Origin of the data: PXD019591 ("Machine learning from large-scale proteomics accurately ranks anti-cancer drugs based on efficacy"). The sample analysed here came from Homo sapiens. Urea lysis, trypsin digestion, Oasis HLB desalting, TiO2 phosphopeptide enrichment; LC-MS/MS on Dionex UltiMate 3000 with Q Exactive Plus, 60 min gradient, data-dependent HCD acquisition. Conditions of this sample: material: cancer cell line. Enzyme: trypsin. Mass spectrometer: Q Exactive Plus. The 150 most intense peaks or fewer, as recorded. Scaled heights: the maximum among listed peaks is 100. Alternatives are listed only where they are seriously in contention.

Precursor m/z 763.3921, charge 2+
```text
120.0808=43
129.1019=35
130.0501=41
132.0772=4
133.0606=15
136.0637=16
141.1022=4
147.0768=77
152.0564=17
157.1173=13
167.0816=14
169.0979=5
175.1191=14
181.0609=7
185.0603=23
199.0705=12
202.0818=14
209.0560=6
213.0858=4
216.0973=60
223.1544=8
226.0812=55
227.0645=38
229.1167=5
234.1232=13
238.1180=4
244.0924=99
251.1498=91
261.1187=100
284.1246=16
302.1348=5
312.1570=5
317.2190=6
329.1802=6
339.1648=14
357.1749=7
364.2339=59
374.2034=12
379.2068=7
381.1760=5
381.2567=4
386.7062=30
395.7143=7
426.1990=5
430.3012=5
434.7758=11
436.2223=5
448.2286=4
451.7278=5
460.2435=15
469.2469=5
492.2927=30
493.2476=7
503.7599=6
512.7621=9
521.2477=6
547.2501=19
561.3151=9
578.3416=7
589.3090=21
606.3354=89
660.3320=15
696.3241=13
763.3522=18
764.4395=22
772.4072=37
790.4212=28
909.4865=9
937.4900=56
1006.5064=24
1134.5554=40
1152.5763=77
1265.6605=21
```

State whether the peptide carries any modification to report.
No.

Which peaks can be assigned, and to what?
y1+ at 147.0768, y2+ at 261.1187, y3+ at 374.2034, b2+ at 251.1498, b3+ at 364.2339, b4+ at 492.2927, b5+ at 606.3354, b7+ at 790.4212, b7++ at 395.7143, b8+ at 937.4900, b8++ at 469.2469, b9++ at 512.7621, b10+ at 1152.5763, b11+ at 1265.6605, y1-NH3+ at 130.0501, y2-NH3+ at 244.0924, y3-NH3+ at 357.1749, b5-NH3+ at 589.3090, b7-H2O+ at 772.4072, b7-H2O++ at 386.7062, b8-H2O++ at 460.2435, b9-H2O+ at 1006.5064, b9-H2O++ at 503.7599, b10-H2O+ at 1134.5554, a2+ at 223.1544, a5+ at 578.3416, int SQ at 216.0973, int SQI at 329.1802, int HIQ at 379.2068, int HIQN at 493.2476, int PSFSQ at 547.2501, int PSFSQI at 660.3320, Imm-F at 120.0808

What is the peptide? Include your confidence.
LHIQNPSFSQINQ
How sure: near certain, 99%

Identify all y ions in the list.
y1, y2 and y3.

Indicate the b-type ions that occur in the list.
b2, b3, b4, b5, b7, b8, b9, b10 and b11.

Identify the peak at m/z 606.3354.
The signal at m/z 606.3354 is annotated b5+: the first 5 residues (LHIQN), charge 1+.